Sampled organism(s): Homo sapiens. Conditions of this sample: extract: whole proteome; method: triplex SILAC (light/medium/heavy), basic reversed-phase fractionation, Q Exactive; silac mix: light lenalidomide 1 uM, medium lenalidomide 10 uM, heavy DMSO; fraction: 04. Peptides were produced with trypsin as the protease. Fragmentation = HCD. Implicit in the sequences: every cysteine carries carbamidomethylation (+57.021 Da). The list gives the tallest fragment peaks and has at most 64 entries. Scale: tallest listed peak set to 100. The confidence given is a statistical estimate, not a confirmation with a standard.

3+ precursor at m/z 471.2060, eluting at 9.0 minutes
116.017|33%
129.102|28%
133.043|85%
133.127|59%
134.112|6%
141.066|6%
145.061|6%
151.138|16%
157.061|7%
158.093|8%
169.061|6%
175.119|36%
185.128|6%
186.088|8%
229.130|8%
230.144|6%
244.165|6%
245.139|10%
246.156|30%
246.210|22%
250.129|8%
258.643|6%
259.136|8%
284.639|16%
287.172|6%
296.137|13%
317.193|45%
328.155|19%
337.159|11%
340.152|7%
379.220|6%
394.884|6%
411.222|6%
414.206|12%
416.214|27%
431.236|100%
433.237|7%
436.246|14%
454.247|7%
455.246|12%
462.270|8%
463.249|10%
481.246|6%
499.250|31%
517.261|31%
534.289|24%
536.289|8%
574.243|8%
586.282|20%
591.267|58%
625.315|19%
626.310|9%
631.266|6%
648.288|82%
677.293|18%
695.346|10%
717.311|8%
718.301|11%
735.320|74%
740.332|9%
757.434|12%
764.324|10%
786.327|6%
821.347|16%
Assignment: KASETCSGCNAAR - 99%
Modifications: only the fixed ones
Formula: C52H90N20O22S2
Theoretical neutral mass: 1410.5980 Da
Precursor error: -1.3 ppm
Species: Homo sapiens
Neutral mass: 1410.596 Da
Order not fixed by the main ion series: K1-S3
Peak annotations: imm. C(cam) at 133.043, internal SG at 145.061, y1-NH3 at 158.093, y1 at 175.119, internal NA at 186.088, y2-NH3 at 229.130, y2 at 246.156, b5-H2O++ at 250.129, b5++ at 259.136, b3 at 287.172, y5++ at 296.137, y3 at 317.193, y4-NH3 at 414.206, b4 at 416.214, y4 at 431.236, b5-H2O at 499.250, b5 at 517.261, y5-NH3 at 574.243, y5 at 591.267, y6-NH3 at 631.266, y6 at 648.288, b6 at 677.293, y7-H2O at 717.311, y7-NH3 at 718.301, y7 at 735.320, b7 at 764.324, b8 at 821.347